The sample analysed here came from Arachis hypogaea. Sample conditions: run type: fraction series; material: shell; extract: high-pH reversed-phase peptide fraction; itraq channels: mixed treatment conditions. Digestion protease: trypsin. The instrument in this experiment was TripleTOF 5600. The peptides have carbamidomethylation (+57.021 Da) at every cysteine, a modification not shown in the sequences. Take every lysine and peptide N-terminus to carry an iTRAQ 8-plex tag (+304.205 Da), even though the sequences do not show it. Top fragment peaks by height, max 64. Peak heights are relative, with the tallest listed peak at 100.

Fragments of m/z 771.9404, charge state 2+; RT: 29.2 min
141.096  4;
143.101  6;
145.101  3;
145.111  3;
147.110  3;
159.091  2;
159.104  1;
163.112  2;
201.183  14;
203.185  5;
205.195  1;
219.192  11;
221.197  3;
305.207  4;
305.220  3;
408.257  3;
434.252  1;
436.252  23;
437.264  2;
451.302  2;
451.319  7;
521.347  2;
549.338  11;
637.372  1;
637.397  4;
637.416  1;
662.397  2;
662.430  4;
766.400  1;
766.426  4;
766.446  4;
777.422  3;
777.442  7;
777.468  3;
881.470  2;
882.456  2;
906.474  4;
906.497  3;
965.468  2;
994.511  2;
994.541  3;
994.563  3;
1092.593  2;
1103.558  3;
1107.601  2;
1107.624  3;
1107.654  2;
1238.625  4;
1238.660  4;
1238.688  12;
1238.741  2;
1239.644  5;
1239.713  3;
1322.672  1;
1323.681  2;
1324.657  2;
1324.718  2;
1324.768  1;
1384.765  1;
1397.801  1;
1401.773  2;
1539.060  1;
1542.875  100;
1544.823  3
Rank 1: MILDEWK (confident)
PTMs: only the fixed ones; Elemental formula: C57[13C]14H115N15[15N]2O18S; Calculated mass: 1541.8737 Da; Cleavages seen: 6 of 6; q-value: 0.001
Peak labels: 159.09 (Imm-W) | 408.26 (a1+) | 436.25 (b1+) | 451.32 (y1+) | 521.35 (a2+) | 549.34 (b2+) | 637.40 (y2+) | 662.43 (b3+) | 766.45 (y3+) | 777.44 (b4+) | 881.47 (y4+) | 906.50 (b5+) | 994.54 (y5+) | 1107.62 (y6+) | 1542.88 (prec+)